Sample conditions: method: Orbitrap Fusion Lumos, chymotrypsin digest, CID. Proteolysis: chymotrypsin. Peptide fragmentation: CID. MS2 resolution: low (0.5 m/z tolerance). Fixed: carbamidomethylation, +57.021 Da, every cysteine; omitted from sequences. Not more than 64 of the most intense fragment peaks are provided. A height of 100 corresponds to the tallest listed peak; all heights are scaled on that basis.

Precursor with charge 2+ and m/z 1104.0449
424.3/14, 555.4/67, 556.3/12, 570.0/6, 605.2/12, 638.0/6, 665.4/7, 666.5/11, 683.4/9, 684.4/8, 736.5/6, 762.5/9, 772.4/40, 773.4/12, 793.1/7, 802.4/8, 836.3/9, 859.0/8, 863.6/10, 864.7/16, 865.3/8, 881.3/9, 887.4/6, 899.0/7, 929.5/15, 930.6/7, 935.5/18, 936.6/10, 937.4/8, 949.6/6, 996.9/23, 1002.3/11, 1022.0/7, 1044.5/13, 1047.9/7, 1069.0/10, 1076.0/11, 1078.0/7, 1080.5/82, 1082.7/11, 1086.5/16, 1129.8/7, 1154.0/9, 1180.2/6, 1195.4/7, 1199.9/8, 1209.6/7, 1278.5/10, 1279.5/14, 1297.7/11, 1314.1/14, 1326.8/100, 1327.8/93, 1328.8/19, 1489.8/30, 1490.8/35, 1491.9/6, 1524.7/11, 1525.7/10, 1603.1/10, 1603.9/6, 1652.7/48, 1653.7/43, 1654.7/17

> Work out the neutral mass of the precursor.
2206.075 Da, obtained as 2 × (m/z − 1.00728).

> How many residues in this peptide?
Length: 19 residues.

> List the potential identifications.
#1 SQNCDIYPGKDFVQPPTKI [99%]

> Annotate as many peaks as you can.
555.4	y5
556.3	y5 iso1
605.2	b5
665.4	y6-H2O
666.5	y6-NH3
683.4	y6
736.5	y13-H2O²⁺
793.1	y14-H2O²⁺
802.4	y14²⁺
881.3	b7
929.5	y8
930.6	y8 iso1
996.9	y17²⁺
1044.5	y9
1278.5	b11
1326.8	y12
1327.8	y12 iso1
1489.8	y13
1490.8	y13 iso1
1524.7	b13
1525.7	b13 iso1
1603.1	y14
1603.9	y14 iso1
1652.7	b14
1653.7	b14 iso1